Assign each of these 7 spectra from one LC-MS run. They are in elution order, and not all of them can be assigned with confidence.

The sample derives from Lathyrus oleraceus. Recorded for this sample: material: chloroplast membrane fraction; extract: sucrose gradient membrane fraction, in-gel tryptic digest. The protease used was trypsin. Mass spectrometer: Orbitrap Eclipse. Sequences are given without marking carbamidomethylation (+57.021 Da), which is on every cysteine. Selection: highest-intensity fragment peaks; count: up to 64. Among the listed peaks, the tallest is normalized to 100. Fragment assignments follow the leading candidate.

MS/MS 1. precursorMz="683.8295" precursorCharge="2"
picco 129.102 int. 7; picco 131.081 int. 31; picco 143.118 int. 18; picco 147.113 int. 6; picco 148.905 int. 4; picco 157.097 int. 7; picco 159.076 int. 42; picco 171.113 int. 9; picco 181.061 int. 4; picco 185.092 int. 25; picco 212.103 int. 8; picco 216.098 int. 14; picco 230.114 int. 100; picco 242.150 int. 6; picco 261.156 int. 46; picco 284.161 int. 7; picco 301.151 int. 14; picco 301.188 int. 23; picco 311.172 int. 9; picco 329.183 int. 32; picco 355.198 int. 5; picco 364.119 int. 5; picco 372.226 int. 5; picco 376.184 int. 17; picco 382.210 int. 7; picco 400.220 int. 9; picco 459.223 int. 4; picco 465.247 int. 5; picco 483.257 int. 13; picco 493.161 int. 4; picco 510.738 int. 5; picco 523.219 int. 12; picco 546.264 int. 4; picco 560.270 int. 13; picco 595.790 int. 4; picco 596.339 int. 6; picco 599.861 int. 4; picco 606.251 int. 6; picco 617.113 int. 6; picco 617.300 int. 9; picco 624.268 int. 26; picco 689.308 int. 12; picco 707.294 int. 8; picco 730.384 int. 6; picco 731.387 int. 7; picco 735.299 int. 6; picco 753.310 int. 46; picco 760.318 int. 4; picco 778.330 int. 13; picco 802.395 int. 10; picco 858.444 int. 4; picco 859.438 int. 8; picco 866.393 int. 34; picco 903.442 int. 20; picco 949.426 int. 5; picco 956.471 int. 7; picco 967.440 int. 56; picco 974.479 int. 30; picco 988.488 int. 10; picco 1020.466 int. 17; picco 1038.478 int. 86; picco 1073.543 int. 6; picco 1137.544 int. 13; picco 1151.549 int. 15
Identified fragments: 129.102 (y1-H2O), 131.081 (a2), 143.118 (int. AV-CO), 147.113 (y1), 159.076 (b2), 171.113 (int. AV), 212.103 (b3-H2O), 230.114 (b3), 242.150 (int. AAV), 261.156 (y2), 301.188 (a4), 311.172 (b4-H2O), 329.183 (b4), 364.119 (int. TM[+15.9949]N[+0.9840]), 372.226 (a5), 376.184 (y3), 382.210 (b5-H2O), 400.220 (b5), 459.223 (y4-CH4SO), 483.257 (b6-H2O), 493.161 (int. ETM[+15.9949]N[+0.9840]), 510.738 (y9-H2O^2), 523.219 (y4), 560.270 (y10-H2O^2), 595.790 (y11-H2O^2), 596.339 (b7-H2O), 606.251 (y5-H2O), 624.268 (y5), 689.308 (y6-CH4SO), 735.299 (y6-H2O), 753.310 (y6), 802.395 (y7-CH4SO), 866.393 (y7), 903.442 (y8-CH4SO), 949.426 (y8-H2O), 967.440 (y8), 974.479 (y9-CH4SO), 1020.466 (y9-H2O), 1038.478 (y9), 1073.543 (y10-CH4SO), 1137.544 (y10)
Likeliest peptide: SAAVATIETM[+15.9949]N[+0.9840]NK
Estimated probability: 90%
Other contenders: SAAVATIETM[+15.9949]NN[+0.9840]K, probability 5%
PTMs: oxidation on M10 and deamidation on N11 | Share of listed intensity explained: 81% | Bond coverage: 11 of 12 | Source protein: MAR-binding filament-like protein 1-1 (KIW84_074473, A0A9D4ZZZ5) | Position in protein: 248-260

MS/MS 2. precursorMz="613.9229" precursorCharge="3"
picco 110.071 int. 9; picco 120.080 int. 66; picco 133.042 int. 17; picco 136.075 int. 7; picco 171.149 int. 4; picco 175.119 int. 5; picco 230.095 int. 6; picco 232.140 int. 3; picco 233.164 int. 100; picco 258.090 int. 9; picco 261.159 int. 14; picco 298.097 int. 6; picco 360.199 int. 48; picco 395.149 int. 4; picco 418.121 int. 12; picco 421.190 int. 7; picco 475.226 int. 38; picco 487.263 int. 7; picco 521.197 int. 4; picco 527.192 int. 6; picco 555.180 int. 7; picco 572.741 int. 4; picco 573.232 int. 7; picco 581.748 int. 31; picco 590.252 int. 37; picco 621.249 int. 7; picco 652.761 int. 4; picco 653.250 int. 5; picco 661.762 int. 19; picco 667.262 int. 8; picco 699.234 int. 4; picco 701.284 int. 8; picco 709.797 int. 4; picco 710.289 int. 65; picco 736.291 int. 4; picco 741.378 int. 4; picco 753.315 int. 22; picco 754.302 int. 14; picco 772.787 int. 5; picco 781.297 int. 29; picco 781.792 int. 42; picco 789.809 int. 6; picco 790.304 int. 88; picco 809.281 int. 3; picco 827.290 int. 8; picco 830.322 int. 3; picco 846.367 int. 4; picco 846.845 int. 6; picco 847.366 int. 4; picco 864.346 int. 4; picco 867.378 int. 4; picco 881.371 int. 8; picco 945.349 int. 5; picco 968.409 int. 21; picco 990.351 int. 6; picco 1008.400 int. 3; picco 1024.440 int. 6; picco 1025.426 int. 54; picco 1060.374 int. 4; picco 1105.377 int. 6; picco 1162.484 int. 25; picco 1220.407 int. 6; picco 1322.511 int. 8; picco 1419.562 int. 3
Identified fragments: 110.071 (imm(H)), 120.080 (imm(F)), 133.042 (imm(C(cam))), 136.075 (imm(Y)), 175.119 (y1), 230.095 (int. CP-CO), 232.140 (y2), 233.164 (a2), 258.090 (int. CP), 261.159 (b2), 298.097 (int. CH), 360.199 (y3), 395.149 (int. PCH), 418.121 (int. CPC), 421.190 (b3), 475.226 (y4), 555.180 (int. CPCH), 572.741 (y10-H2O^2), 573.232 (y5-NH3), 581.748 (y10^2), 590.252 (y5), 652.761 (y11-H2O^2), 653.250 (y11-NH3^2), 661.762 (y11^2), 667.262 (int. PCHGSQ), 701.284 (y12-H2O^2), 710.289 (y12^2), 736.291 (y6-NH3), 753.315 (y6), 781.297 (y13-H2O^2), 781.792 (y13-NH3^2), 790.304 (y13^2), 846.845 (y14^2), 864.346 (y7-NH3), 881.371 (y7), 968.409 (y8), 1008.400 (y9-NH3), 1025.426 (y9), 1162.484 (y10), 1322.511 (y11), 1419.562 (y12)
Likeliest peptide: FICPCHGSQYN[+0.9840]DQGR
Estimated probability: 99%
Other contenders: none close
PTMs: deamidation on N11 | Share of listed intensity explained: 87% | Bond coverage: 14 of 14

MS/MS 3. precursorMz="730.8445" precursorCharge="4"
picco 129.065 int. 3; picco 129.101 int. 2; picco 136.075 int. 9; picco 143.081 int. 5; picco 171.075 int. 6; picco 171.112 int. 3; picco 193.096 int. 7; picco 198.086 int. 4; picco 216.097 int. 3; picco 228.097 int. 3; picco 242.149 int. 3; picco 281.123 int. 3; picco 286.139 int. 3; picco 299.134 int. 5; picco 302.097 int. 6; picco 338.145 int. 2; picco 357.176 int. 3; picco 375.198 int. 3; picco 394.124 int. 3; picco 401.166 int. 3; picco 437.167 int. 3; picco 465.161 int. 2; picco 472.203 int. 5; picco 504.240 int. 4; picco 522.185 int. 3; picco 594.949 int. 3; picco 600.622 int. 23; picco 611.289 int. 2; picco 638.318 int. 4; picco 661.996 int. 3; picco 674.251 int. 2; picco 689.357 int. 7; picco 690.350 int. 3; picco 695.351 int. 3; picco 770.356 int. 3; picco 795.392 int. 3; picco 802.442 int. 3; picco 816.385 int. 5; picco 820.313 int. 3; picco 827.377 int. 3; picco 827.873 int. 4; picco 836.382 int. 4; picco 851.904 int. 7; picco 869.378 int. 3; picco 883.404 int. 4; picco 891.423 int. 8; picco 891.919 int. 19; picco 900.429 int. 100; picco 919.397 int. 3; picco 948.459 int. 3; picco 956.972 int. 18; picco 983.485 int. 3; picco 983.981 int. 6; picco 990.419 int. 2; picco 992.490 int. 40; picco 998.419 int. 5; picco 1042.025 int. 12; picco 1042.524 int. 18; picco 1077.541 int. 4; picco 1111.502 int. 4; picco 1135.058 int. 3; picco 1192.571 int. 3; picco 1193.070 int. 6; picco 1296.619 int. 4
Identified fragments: 129.065 (b2), 129.101 (y1-H2O), 136.075 (imm(Y)), 171.112 (int. AV), 198.086 (b3-H2O), 216.097 (b3), 242.149 (int. AVA), 286.139 (int. N[+0.9840]AV), 299.134 (b4-H2O), 302.097 (int. DN[+0.9840]A), 357.176 (int. N[+0.9840]AVA), 375.198 (y3), 394.124 (int. YDN[+0.9840]), 401.166 (int. DN[+0.9840]AV), 437.167 (int. TGYD), 465.161 (int. YDN[+0.9840]A), 504.240 (y4), 600.622 (y17^3), 638.318 (y18^3), 661.996 (y19^3), 689.357 (y6), 802.442 (y7), 816.385 (y15^2), 820.313 (b9-H2O), 851.904 (y16^2), 891.423 (y17-H2O^2), 891.919 (y17-NH3^2), 900.429 (y17^2), 948.459 (y18-NH3^2), 956.972 (y18^2), 983.485 (y19-H2O^2), 983.981 (y19-NH3^2), 990.419 (b11-H2O), 992.490 (y19^2), 1042.025 (y20^2), 1042.524 (y9-H2O), 1077.541 (y21^2), 1135.058 (y22^2), 1192.571 (y23^2), 1193.070 (y23^2+i)
Likeliest peptide: GASTGYDN[+0.9840]AVALPAGGRGDEEELGKENNK
Estimated probability: 40%
Other contenders: none close

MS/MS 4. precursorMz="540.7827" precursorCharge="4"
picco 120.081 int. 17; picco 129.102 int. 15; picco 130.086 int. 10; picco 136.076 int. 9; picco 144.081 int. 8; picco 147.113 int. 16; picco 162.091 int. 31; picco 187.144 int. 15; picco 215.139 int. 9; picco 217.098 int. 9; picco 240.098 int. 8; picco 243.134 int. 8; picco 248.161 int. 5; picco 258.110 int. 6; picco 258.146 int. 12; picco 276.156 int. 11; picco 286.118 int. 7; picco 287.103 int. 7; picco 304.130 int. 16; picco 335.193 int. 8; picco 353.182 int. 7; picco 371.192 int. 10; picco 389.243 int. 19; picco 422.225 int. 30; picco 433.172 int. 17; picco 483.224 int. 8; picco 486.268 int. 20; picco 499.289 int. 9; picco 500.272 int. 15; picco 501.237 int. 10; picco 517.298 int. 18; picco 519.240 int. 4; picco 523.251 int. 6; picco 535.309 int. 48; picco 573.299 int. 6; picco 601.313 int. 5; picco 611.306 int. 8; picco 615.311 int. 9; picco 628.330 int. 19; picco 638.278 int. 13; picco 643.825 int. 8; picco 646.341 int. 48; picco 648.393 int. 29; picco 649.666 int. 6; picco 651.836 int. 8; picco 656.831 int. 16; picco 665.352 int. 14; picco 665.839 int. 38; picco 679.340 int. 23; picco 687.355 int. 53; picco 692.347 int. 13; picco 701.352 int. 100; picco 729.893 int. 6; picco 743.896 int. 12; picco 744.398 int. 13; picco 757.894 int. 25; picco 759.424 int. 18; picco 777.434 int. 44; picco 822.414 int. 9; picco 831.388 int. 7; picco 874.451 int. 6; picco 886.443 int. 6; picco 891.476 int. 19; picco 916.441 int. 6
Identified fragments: 129.102 (y1-H2O), 130.086 (y1-NH3), 147.113 (y1), 187.144 (a2), 215.139 (b2), 240.098 (int. EQ-H2O), 243.134 (int. EL), 258.110 (int. EQ), 258.146 (y2-H2O), 276.156 (y2), 353.182 (int. IEQ-H2O), 371.192 (int. IEQ), 389.243 (y3), 486.268 (b4), 499.289 (y4-H2O), 500.272 (y4-NH3), 517.298 (y4), 573.299 (b5), 615.311 (b10^2), 628.330 (y5-H2O), 646.341 (y5), 656.831 (b11-H2O^2), 665.839 (b11^2), 692.347 (b12-H2O^2), 701.352 (b12^2), 729.893 (y12^2), 757.894 (b13^2), 759.424 (y6), 822.414 (b14^2), 831.388 (b7), 886.443 (b15^2)
Likeliest peptide: TIRN[+0.9840]SEELRETAIEQLEK
Estimated probability: 98%
Other contenders: none close
PTMs: deamidation on N4 | Share of listed intensity explained: 51% | Bond coverage: 13 of 17

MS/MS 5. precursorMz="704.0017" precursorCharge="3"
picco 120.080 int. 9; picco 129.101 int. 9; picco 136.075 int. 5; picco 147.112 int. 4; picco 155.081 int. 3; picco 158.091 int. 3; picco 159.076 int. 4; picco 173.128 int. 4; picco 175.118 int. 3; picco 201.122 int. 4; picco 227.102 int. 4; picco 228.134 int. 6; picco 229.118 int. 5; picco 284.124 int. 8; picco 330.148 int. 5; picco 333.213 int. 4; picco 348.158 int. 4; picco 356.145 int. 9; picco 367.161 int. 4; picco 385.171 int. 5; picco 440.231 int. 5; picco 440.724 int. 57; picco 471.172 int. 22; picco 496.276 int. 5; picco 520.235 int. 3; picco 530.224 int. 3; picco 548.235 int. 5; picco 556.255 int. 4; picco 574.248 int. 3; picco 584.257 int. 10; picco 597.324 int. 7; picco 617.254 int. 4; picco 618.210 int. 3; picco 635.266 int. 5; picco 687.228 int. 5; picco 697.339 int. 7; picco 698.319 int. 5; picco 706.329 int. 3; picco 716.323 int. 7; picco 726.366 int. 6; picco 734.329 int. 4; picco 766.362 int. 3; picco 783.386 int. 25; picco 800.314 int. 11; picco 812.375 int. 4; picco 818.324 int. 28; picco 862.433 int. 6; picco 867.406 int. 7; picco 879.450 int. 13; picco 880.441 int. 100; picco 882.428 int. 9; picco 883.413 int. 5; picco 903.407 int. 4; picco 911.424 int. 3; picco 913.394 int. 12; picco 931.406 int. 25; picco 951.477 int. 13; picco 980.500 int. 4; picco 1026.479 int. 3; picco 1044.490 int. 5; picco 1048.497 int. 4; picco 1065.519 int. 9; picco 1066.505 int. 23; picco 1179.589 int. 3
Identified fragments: 129.101 (y1-H2O), 136.075 (imm(Y)), 147.112 (y1), 155.081 (int. PG), 173.128 (a2), 201.122 (b2), 227.102 (int. PE), 229.118 (int. DL), 284.124 (int. N[+0.9840]AP), 330.148 (b3-H2O), 333.213 (y3), 348.158 (b3), 356.145 (int. PEE), 385.171 (int. PGET), 440.724 (y8^2), 471.172 (int. PEED), 496.276 (y4), 548.235 (int. PGETY), 574.248 (b5), 584.257 (int. PEEDL), 597.324 (y5), 635.266 (int. PGETYS), 697.339 (int. PEEDLL), 698.319 (p-NH3^3), 726.366 (y6), 766.362 (y7-NH3), 783.386 (y7), 800.314 (b7-H2O), 818.324 (b7), 862.433 (y8-H2O), 867.406 (b8-CH4SO), 880.441 (y8), 903.407 (a8), 913.394 (b8-H2O), 931.406 (b8), 951.477 (y9), 1026.479 (b9-H2O), 1044.490 (b9), 1048.497 (y10-H2O), 1066.505 (y10), 1179.589 (y11)
Likeliest peptide: ISM[+15.9949]PEEDLLN[+0.9840]APGETYSVK
Estimated probability: 99%
Other contenders: none close
PTMs: oxidation on M3 and deamidation on N10 | Share of listed intensity explained: 80% | Bond coverage: 14 of 18

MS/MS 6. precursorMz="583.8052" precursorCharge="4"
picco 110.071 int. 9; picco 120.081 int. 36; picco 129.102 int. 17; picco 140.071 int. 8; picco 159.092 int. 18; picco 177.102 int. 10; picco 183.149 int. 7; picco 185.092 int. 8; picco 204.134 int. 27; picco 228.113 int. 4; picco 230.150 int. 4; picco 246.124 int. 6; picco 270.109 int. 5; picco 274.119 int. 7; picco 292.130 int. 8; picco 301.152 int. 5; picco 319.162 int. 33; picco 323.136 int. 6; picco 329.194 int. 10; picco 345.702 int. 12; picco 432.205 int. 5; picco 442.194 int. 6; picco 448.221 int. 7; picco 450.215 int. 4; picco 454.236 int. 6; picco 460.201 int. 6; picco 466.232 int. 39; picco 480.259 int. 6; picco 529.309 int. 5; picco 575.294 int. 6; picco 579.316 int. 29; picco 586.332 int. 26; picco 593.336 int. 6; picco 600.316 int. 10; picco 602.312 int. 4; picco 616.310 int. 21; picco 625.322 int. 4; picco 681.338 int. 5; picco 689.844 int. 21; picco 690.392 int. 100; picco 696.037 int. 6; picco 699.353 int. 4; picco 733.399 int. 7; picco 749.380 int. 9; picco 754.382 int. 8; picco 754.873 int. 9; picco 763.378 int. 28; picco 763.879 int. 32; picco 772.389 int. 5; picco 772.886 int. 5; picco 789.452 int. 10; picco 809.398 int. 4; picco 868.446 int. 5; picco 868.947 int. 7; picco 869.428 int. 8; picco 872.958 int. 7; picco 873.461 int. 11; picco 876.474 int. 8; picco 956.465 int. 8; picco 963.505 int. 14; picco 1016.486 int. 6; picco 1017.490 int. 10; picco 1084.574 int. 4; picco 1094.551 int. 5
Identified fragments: 110.071 (imm(H)), 120.081 (imm(F)), 129.102 (y1-H2O), 204.134 (y2), 230.150 (int. TK), 301.152 (y3-H2O), 319.162 (y3), 432.205 (int. HFF), 442.194 (b4-H2O), 448.221 (y4-H2O), 460.201 (b4), 466.232 (y4), 579.316 (y5), 602.312 (y10-NH3^2), 616.310 (b11-H2O^2), 689.844 (b12-H2O^2), 763.378 (b13-H2O^2), 763.879 (b13-H2O^2+i), 772.389 (b13^2), 772.886 (b13^2+i), 789.452 (y7), 868.446 (b15-H2O^2), 868.947 (b15-H2O^2+i), 872.958 (y15^2), 873.461 (y15^2+i), 1094.551 (b10-H2O)
Likeliest peptide: ETQTKPEGQIHFFPIIFN[+0.9840]GK
Estimated probability: 90%
Other contenders: none close
PTMs: deamidation on N18 | Share of listed intensity explained: 50% | Bond coverage: 7 of 19 | Source protein: DUF3119 family protein (KIW84_041343, A0A9D4X9G4) | Position in protein: 182-201

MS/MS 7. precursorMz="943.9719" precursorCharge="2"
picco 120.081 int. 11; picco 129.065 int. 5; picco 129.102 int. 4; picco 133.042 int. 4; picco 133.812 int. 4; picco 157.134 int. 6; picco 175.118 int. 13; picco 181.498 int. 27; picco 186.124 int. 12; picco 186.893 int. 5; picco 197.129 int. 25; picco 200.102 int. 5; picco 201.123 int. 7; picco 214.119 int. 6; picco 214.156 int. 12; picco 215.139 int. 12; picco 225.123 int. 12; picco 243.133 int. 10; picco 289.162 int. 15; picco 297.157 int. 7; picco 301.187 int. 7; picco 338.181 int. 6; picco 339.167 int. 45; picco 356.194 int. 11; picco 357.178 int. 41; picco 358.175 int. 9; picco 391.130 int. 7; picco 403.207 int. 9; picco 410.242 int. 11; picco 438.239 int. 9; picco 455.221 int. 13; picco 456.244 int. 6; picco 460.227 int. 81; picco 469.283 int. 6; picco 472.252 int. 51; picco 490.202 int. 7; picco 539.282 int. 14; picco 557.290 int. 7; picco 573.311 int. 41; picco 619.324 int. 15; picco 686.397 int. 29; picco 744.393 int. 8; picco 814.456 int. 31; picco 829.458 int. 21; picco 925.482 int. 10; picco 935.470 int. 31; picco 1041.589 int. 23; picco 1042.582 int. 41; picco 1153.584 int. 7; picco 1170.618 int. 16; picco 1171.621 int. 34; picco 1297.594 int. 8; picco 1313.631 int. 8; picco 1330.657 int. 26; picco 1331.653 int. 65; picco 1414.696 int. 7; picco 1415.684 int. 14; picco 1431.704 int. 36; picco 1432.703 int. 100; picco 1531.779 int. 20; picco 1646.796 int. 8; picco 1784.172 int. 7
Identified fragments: 133.042 (imm(C(cam))), 175.118 (y1), 186.124 (int. NV-CO), 201.123 (int. VT), 214.119 (int. NV), 215.139 (a2), 225.123 (b2-H2O), 243.133 (b2), 289.162 (y2), 339.167 (b3-H2O), 356.194 (int. VQQ), 357.178 (b3), 391.130 (int. TCE), 403.207 (y3), 438.239 (b4-H2O), 456.244 (b4), 460.227 (y4), 539.282 (b5-H2O), 557.290 (b5), 573.311 (y5), 686.397 (y6), 814.456 (y7), 925.482 (y8-NH3), 935.470 (p-NH3^2), 1041.589 (y9), 1153.584 (y10-NH3), 1170.618 (y10), 1297.594 (b11-NH3), 1313.631 (y11-NH3), 1330.657 (y11), 1414.696 (y12-NH3), 1431.704 (y12)
Likeliest peptide: Q[+0.9840]INVTCEVQQLLGNNR
Estimated probability: 95%
Other contenders: none close
PTMs: deamidation on Q1 | Share of listed intensity explained: 52% | Bond coverage: 13 of 15 | Source protein: ATP synthase subunit beta, chloroplastic (atpB, P05037) | Position in protein: 58-73